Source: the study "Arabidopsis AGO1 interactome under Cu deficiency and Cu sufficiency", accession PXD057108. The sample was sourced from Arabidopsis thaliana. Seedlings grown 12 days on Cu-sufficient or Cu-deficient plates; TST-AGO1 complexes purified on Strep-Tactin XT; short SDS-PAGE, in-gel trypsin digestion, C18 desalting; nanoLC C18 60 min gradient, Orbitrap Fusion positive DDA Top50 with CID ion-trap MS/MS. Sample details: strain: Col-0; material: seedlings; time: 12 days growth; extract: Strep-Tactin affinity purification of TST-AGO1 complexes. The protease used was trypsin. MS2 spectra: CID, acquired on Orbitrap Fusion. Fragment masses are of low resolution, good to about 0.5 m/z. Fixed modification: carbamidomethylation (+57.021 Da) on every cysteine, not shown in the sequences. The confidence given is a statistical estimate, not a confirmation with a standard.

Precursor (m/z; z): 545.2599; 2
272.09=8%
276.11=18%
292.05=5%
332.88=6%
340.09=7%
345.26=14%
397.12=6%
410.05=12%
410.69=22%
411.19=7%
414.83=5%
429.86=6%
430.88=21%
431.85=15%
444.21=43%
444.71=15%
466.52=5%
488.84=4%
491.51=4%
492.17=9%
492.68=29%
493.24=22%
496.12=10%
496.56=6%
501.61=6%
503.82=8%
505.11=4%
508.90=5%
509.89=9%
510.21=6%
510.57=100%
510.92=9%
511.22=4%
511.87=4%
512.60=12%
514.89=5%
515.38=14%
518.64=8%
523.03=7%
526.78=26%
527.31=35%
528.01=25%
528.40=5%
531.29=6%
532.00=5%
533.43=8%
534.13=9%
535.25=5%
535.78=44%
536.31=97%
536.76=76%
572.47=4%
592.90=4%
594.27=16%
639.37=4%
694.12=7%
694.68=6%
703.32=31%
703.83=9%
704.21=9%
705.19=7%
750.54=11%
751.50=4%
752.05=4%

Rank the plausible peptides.
SDHGVQAGYR
Estimated probability: 99%

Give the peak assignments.
594.27 y5 | 750.54 y7 | 444.21 y8++ | 340.09 b3 | 397.12 b4 | 496.12 b5 | 536.31 parent-H2O++ | 751.50 y7 M+1

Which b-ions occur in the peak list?
b3, b4 and b5.